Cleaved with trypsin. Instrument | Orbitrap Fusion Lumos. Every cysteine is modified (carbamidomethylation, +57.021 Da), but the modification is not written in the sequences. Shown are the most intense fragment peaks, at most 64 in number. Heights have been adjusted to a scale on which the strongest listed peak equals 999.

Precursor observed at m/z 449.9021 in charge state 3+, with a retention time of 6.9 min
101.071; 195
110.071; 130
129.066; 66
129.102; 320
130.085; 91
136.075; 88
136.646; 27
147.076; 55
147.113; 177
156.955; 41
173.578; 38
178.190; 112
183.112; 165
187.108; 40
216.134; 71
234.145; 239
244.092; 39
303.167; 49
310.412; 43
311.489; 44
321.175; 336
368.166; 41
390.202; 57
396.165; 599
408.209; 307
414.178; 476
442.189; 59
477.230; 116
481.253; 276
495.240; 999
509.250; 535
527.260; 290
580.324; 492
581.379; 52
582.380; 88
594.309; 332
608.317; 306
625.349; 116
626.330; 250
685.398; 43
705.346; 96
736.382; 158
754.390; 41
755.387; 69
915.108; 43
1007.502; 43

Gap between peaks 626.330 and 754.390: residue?
The residue mass of glutamine (Q) is 128.059, which matches the gap of 128.060.

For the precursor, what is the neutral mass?
1346.684 Da [(m/z − 1.00728) × 3].

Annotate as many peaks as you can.
147.113: y(1); 234.145: y(2); 321.175: y(3); 408.209: y(4); 495.240: y(5); 594.309: y(6); 414.178: b(3); 527.260: b(4); 626.330: b(5); 754.390: b(6); 129.102: y(1)-H2O; 130.085: y(1)-NH3; 216.134: y(2)-H2O; 303.167: y(3)-H2O; 390.202: y(4)-H2O; 477.230: y(5)-H2O; 705.346: y(7)-NH3; 396.165: b(3)-H2O; 509.250: b(4)-H2O; 608.317: b(5)-H2O; 736.382: b(6)-H2O; 187.108: internal VS; 101.071: Q immonium; 110.071: H immonium

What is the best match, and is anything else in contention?
EFHIVQVSSSSK
Conf.: very high, 99%
Runners-up: -

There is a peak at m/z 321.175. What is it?
m/z 321.175 is labelled y(3), which refers to the last 3 residues (SSK), charge 1+.

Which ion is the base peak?
It is y(5) at m/z 495.240: the last 5 residues (SSSSK), charge 1+.